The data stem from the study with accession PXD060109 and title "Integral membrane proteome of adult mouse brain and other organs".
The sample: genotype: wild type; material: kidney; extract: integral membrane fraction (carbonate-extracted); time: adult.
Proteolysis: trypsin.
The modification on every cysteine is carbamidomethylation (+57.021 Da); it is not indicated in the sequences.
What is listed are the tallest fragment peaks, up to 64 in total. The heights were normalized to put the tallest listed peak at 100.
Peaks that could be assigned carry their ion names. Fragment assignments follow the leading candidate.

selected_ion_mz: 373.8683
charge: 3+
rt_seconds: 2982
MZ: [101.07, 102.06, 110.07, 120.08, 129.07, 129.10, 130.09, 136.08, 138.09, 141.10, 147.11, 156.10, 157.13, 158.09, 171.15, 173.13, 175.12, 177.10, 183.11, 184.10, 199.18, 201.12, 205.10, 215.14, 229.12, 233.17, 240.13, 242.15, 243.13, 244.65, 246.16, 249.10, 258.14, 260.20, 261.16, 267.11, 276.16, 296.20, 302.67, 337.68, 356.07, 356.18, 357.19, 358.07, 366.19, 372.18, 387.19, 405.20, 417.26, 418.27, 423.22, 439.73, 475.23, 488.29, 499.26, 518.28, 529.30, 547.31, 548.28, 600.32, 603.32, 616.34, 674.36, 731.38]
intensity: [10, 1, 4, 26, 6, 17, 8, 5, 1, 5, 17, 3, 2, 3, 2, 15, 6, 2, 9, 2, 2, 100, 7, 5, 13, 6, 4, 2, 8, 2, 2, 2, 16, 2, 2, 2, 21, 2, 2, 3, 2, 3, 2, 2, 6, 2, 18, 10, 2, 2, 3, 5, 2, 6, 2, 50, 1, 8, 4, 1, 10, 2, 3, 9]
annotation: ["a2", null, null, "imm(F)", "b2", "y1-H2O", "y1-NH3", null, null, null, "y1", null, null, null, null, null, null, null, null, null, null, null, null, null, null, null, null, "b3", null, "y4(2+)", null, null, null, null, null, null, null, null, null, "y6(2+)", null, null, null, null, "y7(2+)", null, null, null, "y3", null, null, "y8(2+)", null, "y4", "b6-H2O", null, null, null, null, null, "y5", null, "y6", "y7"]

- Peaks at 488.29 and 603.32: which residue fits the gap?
  The spacing comes out at 115.03. That corresponds to asparagine (N) with deamidation, residue mass 115.03.

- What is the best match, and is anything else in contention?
  GALFGAN[Deamidated]ANRK
Confidence: 0.99

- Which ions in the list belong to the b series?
  b2 and b3.

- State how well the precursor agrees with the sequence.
  Calculated m/z 373.8684 implies an error of -0.2 ppm.

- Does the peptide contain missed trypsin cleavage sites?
  Number missed: 1, directly after R10.

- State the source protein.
  V-type proton ATPase subunit E 1 (Atp6v1e1, P50518), residues 213 to 223.